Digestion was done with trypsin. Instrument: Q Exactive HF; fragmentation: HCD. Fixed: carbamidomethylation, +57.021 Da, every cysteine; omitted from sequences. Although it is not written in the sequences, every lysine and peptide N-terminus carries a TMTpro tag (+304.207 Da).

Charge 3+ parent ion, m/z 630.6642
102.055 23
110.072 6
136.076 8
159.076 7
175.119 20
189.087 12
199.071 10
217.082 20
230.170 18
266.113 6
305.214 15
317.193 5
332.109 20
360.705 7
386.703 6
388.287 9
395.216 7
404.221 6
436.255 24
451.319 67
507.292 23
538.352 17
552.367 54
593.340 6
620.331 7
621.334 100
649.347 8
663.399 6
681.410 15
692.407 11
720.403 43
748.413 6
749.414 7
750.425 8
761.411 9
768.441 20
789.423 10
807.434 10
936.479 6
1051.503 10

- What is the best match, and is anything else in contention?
  MANVSEDASETK [confident]

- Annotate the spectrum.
  imm(E) at 102.055 | int. AS at 159.076 | int. SE-28 at 189.087 | int. SE-18 at 199.071 | int. SE at 217.082 | whole tag at 305.214 | int. SED at 332.109 | b1 at 436.255 | y1 at 451.319 | b2 at 507.292 | y2 at 552.367 | a3 at 593.340 | b3 at 621.334 | y3-18 at 663.399 | y3 at 681.410 | a4 at 692.407 | b4 at 720.403 | y4-18 at 750.425 | y4 at 768.441 | b5-18 at 789.423 | b5 at 807.434 | b6 at 936.479 | b7 at 1051.503

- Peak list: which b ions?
  b1, b2, b3, b4, b5, b6 and b7.

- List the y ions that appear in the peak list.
  y1, y2, y3 and y4.

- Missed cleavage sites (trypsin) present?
  Zero missed sites.

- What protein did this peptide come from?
  UTP--glucose-1-phosphate uridylyltransferase 1 (UGP1, P57751), residues 64 to 75 (other genes whose proteins hold it: 1).